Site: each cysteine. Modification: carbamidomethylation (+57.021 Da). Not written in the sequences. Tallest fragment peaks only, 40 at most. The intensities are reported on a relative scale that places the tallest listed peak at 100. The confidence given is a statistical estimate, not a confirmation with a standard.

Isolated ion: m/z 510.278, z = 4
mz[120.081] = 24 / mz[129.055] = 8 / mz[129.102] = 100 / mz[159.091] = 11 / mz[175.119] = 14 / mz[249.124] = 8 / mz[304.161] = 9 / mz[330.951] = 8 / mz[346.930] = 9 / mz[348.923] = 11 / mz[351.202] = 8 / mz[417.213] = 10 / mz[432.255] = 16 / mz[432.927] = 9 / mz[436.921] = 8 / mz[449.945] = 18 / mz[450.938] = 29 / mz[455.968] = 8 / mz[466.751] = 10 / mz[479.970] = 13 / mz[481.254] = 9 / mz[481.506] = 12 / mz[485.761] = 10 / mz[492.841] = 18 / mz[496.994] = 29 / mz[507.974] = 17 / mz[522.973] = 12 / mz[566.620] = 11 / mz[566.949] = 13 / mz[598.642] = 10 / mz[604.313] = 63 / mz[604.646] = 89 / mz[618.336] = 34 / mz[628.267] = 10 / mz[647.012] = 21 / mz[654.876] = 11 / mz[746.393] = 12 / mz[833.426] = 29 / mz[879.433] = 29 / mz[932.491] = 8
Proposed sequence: VKLFRFDAEVSQWKER (confidence 0.99)
Mods: none
Share of listed intensity explained: 48%
Bonds covered: 10 of 15
Precursor neutral mass: 2037.083 Da
Fragment annotation:
120.081  immonium F
159.091  immonium W
175.119  y1
304.161  y2
417.213  y6^2
432.255  y3
466.751  y7^2
566.620  y13^3
566.949  y13^3+i
604.313  y14^3
604.646  y14^3+i
618.336  y4
647.012  y15^3
746.393  y5
833.426  y6
932.491  y7

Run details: Source organism: Homo sapiens. These are HCD spectra.